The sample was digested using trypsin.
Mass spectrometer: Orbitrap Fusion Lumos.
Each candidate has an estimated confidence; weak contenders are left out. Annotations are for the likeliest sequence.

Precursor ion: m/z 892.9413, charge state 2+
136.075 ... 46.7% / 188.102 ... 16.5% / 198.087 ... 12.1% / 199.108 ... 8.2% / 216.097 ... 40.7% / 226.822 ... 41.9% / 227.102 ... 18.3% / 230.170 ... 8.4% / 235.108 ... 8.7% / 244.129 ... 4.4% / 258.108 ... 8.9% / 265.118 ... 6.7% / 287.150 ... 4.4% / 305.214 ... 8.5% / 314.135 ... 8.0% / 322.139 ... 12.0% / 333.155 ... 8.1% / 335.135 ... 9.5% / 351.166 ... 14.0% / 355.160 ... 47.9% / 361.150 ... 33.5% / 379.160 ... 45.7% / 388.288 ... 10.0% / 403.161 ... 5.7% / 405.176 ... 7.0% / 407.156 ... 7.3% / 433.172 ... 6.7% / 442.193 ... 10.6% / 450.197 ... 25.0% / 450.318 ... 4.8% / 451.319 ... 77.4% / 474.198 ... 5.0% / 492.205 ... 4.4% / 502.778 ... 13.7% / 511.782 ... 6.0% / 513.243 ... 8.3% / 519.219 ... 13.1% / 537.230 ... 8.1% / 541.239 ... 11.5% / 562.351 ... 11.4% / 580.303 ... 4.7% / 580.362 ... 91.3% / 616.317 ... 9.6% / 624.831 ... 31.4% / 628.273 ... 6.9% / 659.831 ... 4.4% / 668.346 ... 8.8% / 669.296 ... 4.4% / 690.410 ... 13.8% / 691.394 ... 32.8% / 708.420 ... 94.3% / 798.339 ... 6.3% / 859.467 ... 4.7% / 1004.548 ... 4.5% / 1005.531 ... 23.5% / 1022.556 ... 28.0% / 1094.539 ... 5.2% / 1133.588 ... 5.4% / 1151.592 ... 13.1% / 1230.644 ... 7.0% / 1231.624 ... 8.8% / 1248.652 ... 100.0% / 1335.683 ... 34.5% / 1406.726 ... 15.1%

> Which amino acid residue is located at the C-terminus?
Lysine (K)

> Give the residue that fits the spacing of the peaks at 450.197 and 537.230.
Peak-to-peak difference 87.033; matches serine (S), residue mass 87.032.

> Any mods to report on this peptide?
Modified: yes (a TMTpro tag on K12).

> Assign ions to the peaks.
136.075	imm. Y
188.102	a(2)
198.087	b(2)-H2O
199.108	int PE-CO
216.097	b(2)
227.102	int PE
235.108	int YA
258.108	int EQ
265.118	int TY
305.214	cleaved tag
314.135	int SPE
322.139	int YAS
351.166	a(3)
355.160	int PEQ
361.150	b(3)-H2O
379.160	b(3)
433.172	b(4)-NH3
442.193	int SPEQ
450.197	b(4)
451.319	y(1)
519.219	b(5)-H2O
537.230	b(5)
541.239	int PEQW
562.351	y(2)-H2O
580.362	y(2)
616.317	y(7)-NH3++
624.831	y(7)++
659.831	y(8)-NH3++
668.346	y(8)++
669.296	int PEQWQ
690.410	y(3)-H2O
691.394	y(3)-NH3
708.420	y(3)
798.339	int PEQWQE
1004.548	y(5)-H2O
1005.531	y(5)-NH3
1022.556	y(5)
1133.588	y(6)-H2O
1151.592	y(6)
1230.644	y(7)-H2O
1231.624	y(7)-NH3
1248.652	y(7)
1335.683	y(8)
1406.726	y(9)

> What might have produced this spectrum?
NTYASPEQWQEK[+304.2071]
Match probability: 99%
Next best: none

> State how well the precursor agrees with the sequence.
The calculated value is m/z 892.9424, and the resulting error is -1.2 ppm.